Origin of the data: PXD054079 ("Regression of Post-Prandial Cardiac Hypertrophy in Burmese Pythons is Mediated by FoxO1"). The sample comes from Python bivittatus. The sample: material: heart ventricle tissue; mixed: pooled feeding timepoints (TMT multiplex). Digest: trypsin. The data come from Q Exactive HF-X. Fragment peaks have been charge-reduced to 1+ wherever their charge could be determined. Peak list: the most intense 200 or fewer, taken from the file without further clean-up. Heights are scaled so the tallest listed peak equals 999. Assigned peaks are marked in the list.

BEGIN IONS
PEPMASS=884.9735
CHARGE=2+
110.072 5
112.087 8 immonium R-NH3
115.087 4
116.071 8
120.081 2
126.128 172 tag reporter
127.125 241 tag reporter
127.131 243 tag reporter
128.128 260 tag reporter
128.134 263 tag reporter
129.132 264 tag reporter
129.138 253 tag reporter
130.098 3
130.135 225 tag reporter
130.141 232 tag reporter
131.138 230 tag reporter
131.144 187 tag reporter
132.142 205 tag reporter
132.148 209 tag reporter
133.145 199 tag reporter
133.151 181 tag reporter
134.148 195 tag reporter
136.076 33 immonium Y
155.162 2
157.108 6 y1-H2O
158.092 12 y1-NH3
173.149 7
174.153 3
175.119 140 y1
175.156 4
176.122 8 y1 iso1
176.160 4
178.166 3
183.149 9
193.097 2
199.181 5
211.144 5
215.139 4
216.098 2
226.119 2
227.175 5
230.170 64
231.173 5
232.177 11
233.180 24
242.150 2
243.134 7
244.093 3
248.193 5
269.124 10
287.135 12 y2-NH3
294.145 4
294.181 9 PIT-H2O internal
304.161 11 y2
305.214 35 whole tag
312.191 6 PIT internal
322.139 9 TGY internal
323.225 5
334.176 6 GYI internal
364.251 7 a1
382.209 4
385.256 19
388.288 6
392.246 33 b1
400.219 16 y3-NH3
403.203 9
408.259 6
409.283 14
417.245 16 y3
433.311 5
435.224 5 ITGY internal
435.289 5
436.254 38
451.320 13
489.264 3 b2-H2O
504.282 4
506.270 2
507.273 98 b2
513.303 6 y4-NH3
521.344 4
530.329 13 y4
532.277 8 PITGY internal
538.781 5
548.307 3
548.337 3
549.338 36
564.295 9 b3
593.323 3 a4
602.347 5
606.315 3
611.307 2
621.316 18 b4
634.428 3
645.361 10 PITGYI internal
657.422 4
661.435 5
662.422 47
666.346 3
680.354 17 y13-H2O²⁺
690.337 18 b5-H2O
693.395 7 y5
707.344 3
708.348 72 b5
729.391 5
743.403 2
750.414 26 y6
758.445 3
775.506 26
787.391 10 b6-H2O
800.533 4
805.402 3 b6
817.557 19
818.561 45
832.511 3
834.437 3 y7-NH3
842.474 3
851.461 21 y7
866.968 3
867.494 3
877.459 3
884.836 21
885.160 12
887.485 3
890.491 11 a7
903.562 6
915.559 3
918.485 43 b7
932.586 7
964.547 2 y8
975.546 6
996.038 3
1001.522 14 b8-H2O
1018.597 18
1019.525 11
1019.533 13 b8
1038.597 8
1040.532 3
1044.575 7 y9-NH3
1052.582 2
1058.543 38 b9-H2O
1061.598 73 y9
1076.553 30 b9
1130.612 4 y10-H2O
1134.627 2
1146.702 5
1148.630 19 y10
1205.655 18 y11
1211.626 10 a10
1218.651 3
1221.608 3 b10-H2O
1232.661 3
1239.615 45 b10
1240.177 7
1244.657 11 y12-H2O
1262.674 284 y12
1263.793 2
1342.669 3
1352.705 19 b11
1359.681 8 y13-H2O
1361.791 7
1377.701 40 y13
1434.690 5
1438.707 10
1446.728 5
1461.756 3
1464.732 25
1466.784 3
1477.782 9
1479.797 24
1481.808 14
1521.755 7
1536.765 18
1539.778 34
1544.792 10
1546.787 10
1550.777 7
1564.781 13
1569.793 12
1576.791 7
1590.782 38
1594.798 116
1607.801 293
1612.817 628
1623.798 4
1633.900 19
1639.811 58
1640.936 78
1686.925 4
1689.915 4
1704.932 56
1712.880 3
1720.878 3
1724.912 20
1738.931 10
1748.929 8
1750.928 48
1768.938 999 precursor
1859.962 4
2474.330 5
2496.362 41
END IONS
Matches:
1. [TMTpro]-SDGGSPITGYILER: 50%
2. [TMTpro]-SDGGSPITGYLIER: 50%
These differ only by I and L, which have the same mass.